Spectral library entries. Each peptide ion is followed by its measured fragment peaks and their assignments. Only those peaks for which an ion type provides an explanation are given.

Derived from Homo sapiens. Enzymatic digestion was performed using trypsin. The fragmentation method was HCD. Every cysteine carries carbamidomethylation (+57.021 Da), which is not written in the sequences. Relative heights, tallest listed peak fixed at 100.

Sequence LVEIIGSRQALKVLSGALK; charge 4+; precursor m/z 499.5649
129.066 4 internal GA
129.103 39 y1-H2O
130.087 15 y1-NH3
147.113 20 y1
185.165 100 a2
201.124 13 internal LS
213.160 29 b2
215.139 57 internal EI-CO
216.098 5 internal SGA
225.123 4 internal EI-H2O
229.119 21 internal VE
242.187 4 y2-H2O
243.134 21 internal EI
260.197 10 y2
329.183 9 internal LSGA
342.203 14 b3
388.256 7 y4
408.271 7 y8++
475.288 23 y5
514.323 10 y15+++
514.658 11 y15+++ iso1
552.018 15 y16+++
588.372 32 y6
595.032 30 y17+++
628.058 6 y18+++
669.429 6 y7-H2O
685.928 4 y13++
687.440 33 y7
705.924 9 y14-NH3++
714.439 57 y14++
762.468 9 y15-NH3++
770.982 70 y15++
815.537 15 y8
827.522 21 y16++
892.048 7 y17++
892.544 8 y17++ iso1
P(correct): 99%

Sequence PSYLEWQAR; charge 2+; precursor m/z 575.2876
136.076 36 imm(Y)
157.097 36 a2
159.091 3 imm(W)
167.081 18 b2-H2O
175.119 16 y1
185.092 43 b2
223.108 7 internal SY-CO
243.134 1 internal LE
246.156 9 y2
249.160 8 internal YL-CO
251.103 4 internal SY
277.156 4 internal YL
315.144 2 internal WQ
320.160 2 a3
330.145 32 b3-H2O
348.154 31 b3
357.188 3 y3-NH3
374.214 13 y3
406.199 4 internal YLE
433.244 10 a4
461.241 6 b4
493.230 1 internal SYLE
543.268 4 y4-NH3
560.293 58 y4
566.279 5 precursor-H2O++
590.280 6 b5
671.321 5 y5-H2O
689.335 86 y5
776.367 1 b6
802.419 68 y6
948.457 1 y7-NH3
965.483 79 y7
1034.507 7 y8-H2O
1052.514 100 y8
P(correct): 99%